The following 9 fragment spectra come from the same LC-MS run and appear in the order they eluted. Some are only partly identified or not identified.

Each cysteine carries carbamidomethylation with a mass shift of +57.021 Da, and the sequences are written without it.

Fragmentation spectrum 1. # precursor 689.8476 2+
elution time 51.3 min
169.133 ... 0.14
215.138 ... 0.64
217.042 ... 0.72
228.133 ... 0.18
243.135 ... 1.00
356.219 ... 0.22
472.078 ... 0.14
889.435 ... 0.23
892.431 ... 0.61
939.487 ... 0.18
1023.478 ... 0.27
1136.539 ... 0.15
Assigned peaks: 892.431 -> y8 | 1023.478 -> y9 +M | 243.135 -> b2 +LE | 356.219 -> b3 +L | 215.138 -> a2 | 228.133 -> int NL
Proposed sequence: LELMTTDSNNLK
Probability correct: 90%
Monoisotopic mass: 1377.6810 Da
Intensity explained: 65%
Order not fixed by the main ion series: L1-E2, T5-K12

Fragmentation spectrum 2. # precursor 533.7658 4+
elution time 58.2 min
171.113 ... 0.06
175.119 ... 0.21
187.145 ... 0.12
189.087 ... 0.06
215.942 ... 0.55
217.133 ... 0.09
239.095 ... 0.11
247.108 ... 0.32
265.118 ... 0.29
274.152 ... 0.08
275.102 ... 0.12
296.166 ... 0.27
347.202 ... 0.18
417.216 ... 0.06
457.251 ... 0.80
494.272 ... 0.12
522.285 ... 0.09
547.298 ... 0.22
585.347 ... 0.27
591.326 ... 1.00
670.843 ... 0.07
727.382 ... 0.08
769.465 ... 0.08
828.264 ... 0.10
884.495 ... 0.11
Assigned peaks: 175.119 -> y1 +R | 457.251 -> y4 +PGQ | 585.347 -> y5 +K | 769.465 -> y7 +AI | 884.495 -> y8 +D | 670.843 -> y12 2+ | 727.382 -> y13 2+ +L | 275.102 -> b2-H2O | 265.118 -> a2
Proposed sequence: EYGIDTLTM[Oxidation]HADAIKPGQR
Probability correct: 90%
Monoisotopic mass: 2131.0368 Da
Intensity explained: 37%
Order not fixed by the main ion series: E1-T6, T8-A11, A13-I14, P16-Q18

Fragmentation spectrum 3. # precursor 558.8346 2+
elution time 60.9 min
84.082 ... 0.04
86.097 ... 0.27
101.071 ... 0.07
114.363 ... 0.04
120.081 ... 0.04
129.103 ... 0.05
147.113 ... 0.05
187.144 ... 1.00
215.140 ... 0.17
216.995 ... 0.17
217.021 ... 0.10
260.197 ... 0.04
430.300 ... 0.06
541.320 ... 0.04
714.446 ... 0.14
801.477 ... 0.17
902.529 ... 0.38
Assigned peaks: 147.113 -> y1 +K | 260.197 -> y2 +L | 430.300 -> y4 +GL | 714.446 -> y7 +GVQ | 801.477 -> y8 +S | 902.529 -> y9 +T | 215.140 -> b2 +TL | 129.103 -> y1-H2O | 187.144 -> a2 | 84.082 -> imm K-NH3 | 86.097 -> imm L/I | 101.071 -> imm Q
Proposed sequence: TLTSGVQGLLK
Probability correct: 99%
Monoisotopic mass: 1115.6550 Da
Intensity explained: 87%
Order not fixed by the main ion series: T1-L2, G5-Q7, G8-L9

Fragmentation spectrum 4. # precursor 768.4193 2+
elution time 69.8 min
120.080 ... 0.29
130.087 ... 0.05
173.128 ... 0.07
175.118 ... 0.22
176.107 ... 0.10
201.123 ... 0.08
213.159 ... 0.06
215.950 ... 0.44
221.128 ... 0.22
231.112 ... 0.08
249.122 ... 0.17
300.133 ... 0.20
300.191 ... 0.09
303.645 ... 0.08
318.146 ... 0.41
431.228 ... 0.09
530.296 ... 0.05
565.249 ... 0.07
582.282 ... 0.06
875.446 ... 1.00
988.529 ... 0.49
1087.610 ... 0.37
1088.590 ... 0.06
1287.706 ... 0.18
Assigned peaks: 875.446 -> y8 | 988.529 -> y9 +L | 1087.610 -> y10 +V | 1287.706 -> y12 +SI | 249.122 -> b2 +FT | 130.087 -> y1-NH3 | 231.112 -> b2-H2O | 318.146 -> b3-H2O | 431.228 -> b4-H2O | 530.296 -> b5-H2O | 221.128 -> a2 | 173.128 -> int SI-CO | 201.123 -> int SI | 213.159 -> int IV | 300.191 -> int SIV | 120.080 -> imm F
Proposed sequence: FTSIVLPNSTSIEK
Probability correct: 90%
Monoisotopic mass: 1534.8243 Da
Intensity explained: 75%
Order not fixed by the main ion series: F1-T2, S3-I4, P7-K14

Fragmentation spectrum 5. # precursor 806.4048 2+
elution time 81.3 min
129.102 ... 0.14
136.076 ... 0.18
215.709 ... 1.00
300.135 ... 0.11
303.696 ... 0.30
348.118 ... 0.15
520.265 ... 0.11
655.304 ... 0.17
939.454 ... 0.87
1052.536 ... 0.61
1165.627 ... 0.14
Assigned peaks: 655.304 -> y5 | 939.454 -> y8 +GQV | 1052.536 -> y9 +L | 1165.627 -> y10 +I | 300.135 -> b3-H2O | 136.076 -> imm Y
Proposed sequence: VSMEILGQVSETYR
Probability correct: 90%
Monoisotopic mass: 1610.7974 Da
Intensity explained: 55%
Order not fixed by the main ion series: V1-E4, G7-V9, S10-R14

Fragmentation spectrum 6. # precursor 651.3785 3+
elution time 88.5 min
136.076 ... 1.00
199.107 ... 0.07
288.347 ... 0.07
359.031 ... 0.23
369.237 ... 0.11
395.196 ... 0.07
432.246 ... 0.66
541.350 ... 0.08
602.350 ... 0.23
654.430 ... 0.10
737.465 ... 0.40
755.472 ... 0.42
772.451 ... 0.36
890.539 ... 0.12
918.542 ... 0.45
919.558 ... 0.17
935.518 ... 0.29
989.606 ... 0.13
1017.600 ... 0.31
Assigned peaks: 432.246 -> y4 | 602.350 -> y6 +GL | 772.451 -> y8 +GI | 935.518 -> y9 +Y | 541.350 -> b5 | 654.430 -> b6 +L | 755.472 -> b7 +T | 918.542 -> b8 +Y | 1017.600 -> b9 +V | 737.465 -> b7-H2O | 369.237 -> b7-H2O 2+ | 890.539 -> a8 | 199.107 -> int PT | 136.076 -> imm Y
Proposed sequence: RVVVSLTYVYGIGLPTSK
Probability correct: 90%
Monoisotopic mass: 1951.1142 Da
Intensity explained: 87%
Order not fixed by the main ion series: R1-S5, G11-I12, G13-L14, P15-K18

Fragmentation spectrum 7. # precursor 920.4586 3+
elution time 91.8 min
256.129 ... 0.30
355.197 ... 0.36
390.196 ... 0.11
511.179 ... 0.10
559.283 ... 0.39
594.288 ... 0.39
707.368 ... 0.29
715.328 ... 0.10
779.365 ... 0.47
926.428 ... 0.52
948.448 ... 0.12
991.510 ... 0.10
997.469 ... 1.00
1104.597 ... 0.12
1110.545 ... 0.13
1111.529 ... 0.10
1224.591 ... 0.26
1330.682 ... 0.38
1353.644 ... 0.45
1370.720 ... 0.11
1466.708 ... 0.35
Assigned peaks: 390.196 -> y3 +NEK | 594.288 -> y5 +GF | 707.368 -> y6 +L | 991.510 -> y9 +NGI | 1104.597 -> y10 +L | 1330.682 -> y12 +PE | 715.328 -> b12 2+ | 779.365 -> y14-NH3 2+ | 511.179 -> int HEED
Proposed sequence: KNDTFISLHEEDPELNGILGFNEK
Probability correct: 90%
Monoisotopic mass: 2758.3450 Da
Intensity explained: 34%
Order not fixed by the main ion series: K1-D12, P13-E14, N16-I18, G20-F21, N22-K24
Probable co-eluting peptide: TATVLENIAFGYPEASR [z=2] - 559.283 -> y5 | 926.428 -> y8 | 997.469 -> y9 | 1110.545 -> y10 | 1224.591 -> y11 | 1466.708 -> y13

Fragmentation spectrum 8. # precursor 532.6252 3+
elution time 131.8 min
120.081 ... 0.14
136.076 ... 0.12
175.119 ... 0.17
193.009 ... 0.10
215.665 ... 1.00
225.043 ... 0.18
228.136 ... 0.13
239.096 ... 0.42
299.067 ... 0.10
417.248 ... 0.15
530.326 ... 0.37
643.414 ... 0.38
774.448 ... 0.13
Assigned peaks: 175.119 -> y1 +R | 417.248 -> y3 +LE | 530.326 -> y4 +L | 643.414 -> y5 +L | 774.448 -> y6 +M | 228.136 -> b3 +GGI | 120.081 -> imm F | 136.076 -> imm Y
Proposed sequence: GGILGYNFMLLLER
Probability correct: 90%
Monoisotopic mass: 1594.8541 Da
Intensity explained: 47%
Order not fixed by the main ion series: G1-I3, L4-F8, L12-E13

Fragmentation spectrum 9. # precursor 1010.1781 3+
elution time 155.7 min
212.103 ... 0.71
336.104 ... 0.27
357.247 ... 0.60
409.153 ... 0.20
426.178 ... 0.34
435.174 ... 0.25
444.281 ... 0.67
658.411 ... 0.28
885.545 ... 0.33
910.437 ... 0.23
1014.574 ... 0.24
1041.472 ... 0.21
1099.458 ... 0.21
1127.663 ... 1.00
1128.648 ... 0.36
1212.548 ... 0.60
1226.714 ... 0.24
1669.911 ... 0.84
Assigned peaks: 357.247 -> y3 +PIK | 444.281 -> y4 +S | 658.411 -> y6 +TL | 885.545 -> y8 +NI | 1014.574 -> y9 +E | 1127.663 -> y10 +L | 1226.714 -> y11 +V | 1669.911 -> y15 | 336.104 -> b3 +M[Oxidation]GM | 435.174 -> b4 +V | 1099.458 -> b9 | 1212.548 -> b10 +L | 212.103 -> int PN
Proposed sequence: M[Oxidation]GMVFQQFNLFPNMTVLENITLSPIK
Probability correct: 50%
Not ruled out: MGM[Oxidation]VFQQFNLFPNMTVLENITLSPIK 40%

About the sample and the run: Species of origin: Streptococcus mutans serotype C. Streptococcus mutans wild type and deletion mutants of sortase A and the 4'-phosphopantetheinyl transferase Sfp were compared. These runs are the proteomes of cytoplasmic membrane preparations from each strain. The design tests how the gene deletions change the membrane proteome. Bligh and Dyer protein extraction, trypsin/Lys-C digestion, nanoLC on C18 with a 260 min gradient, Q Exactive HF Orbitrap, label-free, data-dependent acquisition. The sample: material: cytoplasmic membrane; medium: Terleckyj defined medium; genotype: sfp deletion. The proteins underwent trypsin digestion. Spectra from Q Exactive HF.